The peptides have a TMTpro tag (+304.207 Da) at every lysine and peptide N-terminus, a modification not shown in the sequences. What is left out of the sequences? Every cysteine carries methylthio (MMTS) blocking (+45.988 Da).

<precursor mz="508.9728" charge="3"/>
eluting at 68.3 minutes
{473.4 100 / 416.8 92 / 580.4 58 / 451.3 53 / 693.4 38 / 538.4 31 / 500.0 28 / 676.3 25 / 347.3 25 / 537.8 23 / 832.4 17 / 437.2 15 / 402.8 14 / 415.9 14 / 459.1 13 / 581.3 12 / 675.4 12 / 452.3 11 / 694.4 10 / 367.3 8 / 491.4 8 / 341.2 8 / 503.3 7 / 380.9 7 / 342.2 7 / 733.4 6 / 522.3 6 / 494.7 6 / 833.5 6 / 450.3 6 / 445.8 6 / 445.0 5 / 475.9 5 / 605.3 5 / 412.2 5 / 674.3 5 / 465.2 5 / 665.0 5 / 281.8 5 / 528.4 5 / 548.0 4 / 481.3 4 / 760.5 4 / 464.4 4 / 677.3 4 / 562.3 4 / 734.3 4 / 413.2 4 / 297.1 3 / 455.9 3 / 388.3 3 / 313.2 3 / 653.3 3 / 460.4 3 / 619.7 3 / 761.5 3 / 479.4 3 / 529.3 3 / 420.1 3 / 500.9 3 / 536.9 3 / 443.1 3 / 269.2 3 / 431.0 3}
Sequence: WQNVLEK
Estimated confidence: 99%
Next best: none
Mods: only the fixed ones
Formula: C58[13C]14H115N13[15N]4O18
Share of listed intensity explained: 63%
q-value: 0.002
Protein's organism: Homo sapiens
Order taken from the database: Q2-N3
Matched peaks: 347.3 -> y_3^2; 416.8 -> b_4^2; 451.3 -> y_1; 452.3 -> y_1 isotope; 473.4 -> b_5^2; 491.4 -> b_1; 537.8 -> b_6^2; 580.4 -> y_2; 581.3 -> y_2 isotope; 675.4 -> y_3-H2O; 676.3 -> y_3-NH3; 677.3 -> y_3-NH3 isotope; 693.4 -> y_3; 694.4 -> y_3 isotope; 733.4 -> b_3; 734.3 -> b_3 isotope; 832.4 -> b_4; 833.5 -> b_4 isotope

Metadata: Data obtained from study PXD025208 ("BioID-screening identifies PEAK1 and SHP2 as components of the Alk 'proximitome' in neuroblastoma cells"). The sample was taken from Homo sapiens. Sample details: strain: neuroblastoma cell line expressing inducible ALK-BirA*; material: cells; extract: streptavidin pull-down of biotinylated proteins. Cleavage enzyme: trypsin. The measurements used Orbitrap Fusion Lumos as the mass spectrometer and CID for fragmentation. MS2 resolution: low (0.5 m/z tolerance).